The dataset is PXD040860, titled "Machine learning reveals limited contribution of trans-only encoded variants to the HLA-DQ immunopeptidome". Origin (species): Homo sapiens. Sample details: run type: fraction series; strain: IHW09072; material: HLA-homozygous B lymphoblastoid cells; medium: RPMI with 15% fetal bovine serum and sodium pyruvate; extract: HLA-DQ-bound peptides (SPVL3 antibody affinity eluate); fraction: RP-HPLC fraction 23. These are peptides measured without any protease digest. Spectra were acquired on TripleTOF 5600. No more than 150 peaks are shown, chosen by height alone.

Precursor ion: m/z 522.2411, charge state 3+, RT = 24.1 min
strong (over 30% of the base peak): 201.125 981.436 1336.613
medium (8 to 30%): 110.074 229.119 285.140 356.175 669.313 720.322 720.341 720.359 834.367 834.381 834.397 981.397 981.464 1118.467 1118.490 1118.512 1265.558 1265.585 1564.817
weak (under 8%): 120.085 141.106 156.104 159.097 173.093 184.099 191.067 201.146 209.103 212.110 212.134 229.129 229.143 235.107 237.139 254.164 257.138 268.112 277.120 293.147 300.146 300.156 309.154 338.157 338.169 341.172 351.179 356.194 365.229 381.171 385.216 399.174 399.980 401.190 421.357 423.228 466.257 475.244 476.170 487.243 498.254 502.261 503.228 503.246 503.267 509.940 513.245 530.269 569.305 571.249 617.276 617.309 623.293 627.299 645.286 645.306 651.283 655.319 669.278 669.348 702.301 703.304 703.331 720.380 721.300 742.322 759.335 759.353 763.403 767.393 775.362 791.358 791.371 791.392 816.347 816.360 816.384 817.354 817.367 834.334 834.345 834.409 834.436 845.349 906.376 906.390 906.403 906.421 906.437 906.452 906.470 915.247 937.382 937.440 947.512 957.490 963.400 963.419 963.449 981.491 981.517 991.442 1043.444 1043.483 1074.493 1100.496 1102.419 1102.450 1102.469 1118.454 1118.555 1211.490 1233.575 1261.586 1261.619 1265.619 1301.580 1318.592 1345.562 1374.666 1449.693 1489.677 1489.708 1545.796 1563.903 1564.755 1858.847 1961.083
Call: DIAFHFNPRFEDG
Reliability: near certain
Bonds covered: 9 of 12 | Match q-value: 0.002 | Precursor neutral mass: 1563.701 Da | Order not fixed by the main ion series: P8-E11
Marked peaks: 1336.613 [y11] | 201.125 [a2] | 981.436 [y8] | 1118.512 [y9] | 720.322 [y6] | 356.175 [internal AFH] | 834.381 [y7] | 110.074 [imm. H] | 229.119 [b2] | 1265.558 [y10] | 1318.592 [y11-H2O] | 1374.666 [b11] | 963.449 [y8-H2O] | 817.354 [y7-NH3] | 1449.693 [y12] | 254.164 [internal PR] | 1489.677 [b12] | 816.360 [y7-H2O] | 300.156 [b3] | 1100.496 [y9-H2O] | 191.067 [y2] | 277.120 [internal FE]